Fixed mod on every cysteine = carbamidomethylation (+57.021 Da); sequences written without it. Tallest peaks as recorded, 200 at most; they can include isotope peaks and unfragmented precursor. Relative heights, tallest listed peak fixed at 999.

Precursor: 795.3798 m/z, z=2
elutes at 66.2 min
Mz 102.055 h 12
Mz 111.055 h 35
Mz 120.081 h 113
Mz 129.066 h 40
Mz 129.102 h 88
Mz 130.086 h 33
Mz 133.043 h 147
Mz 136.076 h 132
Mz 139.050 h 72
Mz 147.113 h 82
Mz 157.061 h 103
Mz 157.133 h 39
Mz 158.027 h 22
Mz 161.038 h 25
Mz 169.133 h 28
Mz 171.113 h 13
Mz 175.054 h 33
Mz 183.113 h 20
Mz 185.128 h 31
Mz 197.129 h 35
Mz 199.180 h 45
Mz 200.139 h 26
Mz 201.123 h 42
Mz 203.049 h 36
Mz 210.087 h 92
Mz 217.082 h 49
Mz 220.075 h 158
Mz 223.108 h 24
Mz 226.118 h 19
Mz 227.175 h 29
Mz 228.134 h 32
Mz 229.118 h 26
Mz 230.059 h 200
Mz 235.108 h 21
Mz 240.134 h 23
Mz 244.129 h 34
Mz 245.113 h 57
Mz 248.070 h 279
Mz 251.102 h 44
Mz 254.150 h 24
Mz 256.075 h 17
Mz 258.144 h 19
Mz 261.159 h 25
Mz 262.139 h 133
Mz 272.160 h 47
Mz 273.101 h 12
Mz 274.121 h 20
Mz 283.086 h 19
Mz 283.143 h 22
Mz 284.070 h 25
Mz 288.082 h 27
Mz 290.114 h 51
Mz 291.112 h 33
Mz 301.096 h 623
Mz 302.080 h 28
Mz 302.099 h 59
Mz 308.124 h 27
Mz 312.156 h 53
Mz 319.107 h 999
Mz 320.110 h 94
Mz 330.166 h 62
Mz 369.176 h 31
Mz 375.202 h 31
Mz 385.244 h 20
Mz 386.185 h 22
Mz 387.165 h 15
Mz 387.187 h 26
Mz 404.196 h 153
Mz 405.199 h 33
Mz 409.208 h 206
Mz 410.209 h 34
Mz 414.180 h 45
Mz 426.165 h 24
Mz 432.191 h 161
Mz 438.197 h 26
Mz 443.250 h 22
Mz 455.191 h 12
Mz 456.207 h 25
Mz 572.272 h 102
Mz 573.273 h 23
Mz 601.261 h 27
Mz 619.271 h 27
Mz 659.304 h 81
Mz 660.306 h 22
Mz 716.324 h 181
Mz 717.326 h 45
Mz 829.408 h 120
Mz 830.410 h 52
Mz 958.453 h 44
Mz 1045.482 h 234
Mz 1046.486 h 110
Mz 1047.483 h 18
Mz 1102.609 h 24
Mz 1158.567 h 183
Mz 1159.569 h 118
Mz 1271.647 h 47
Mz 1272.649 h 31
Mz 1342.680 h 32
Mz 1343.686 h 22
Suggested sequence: CSAIISELGSYFDK
Est. probability: 99%
Close rivals: n/a
Mods: only the fixed ones
Mass error: +0.5 ppm
Cleavages seen: 12 of 13
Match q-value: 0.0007
Neutral mass: 1588.745 Da
Termini: one end was not made by the enzyme
Order taken from the database: C1-S2
Matched peaks:
102.055,imm E
120.081,imm F
129.102,y1-H2O
130.086,y1-NH3
133.043,a1
136.076,imm Y
147.113,y1
157.133,AI-CO internal
171.113,LG internal
183.113,IS-H2O internal
185.128,AI internal
199.180,II-CO internal
201.123,IS internal
217.082,SE internal
220.075,a2
223.108,SY-CO internal
227.175,II internal
230.059,b2-H2O
240.134,LGS-H2O internal
244.129,y2-H2O
245.113,y2-NH3
248.070,b2
251.102,SY internal
254.150,SAI-H2O internal
258.144,LGS internal
262.139,y2
272.160,SAI internal
290.114,GSY-H2O internal
291.112,a3
301.096,b3-H2O
302.099,b3-H2O isotope
308.124,GSY internal
312.156,ISE-H2O internal
319.107,b3
320.110,b3 isotope
330.166,ISE internal
385.244,SAII internal
387.187,SELG internal
404.196,a4
405.199,a4 isotope
409.208,y3
410.209,y3 isotope
414.180,b4-H2O
426.165,YFD internal
432.191,b4
443.250,IISE internal
455.191,GSYF internal
572.272,y4
573.273,y4 isotope
659.304,y5
660.306,y5 isotope
716.324,y6
717.326,y6 isotope
829.408,y7
830.410,y7 isotope
958.453,y8
1045.482,y9
1046.486,y9 isotope
1047.483,y9 2nd isotope
1158.567,y10
1159.569,y10 isotope
1271.647,y11
1272.649,y11 isotope
1342.680,y12
1343.686,y12 isotope

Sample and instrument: The origin of the sample is Synechococcus elongatus PCC 7942 = FACHB-805. Protease for the digest: trypsin. The instrument was Q Exactive.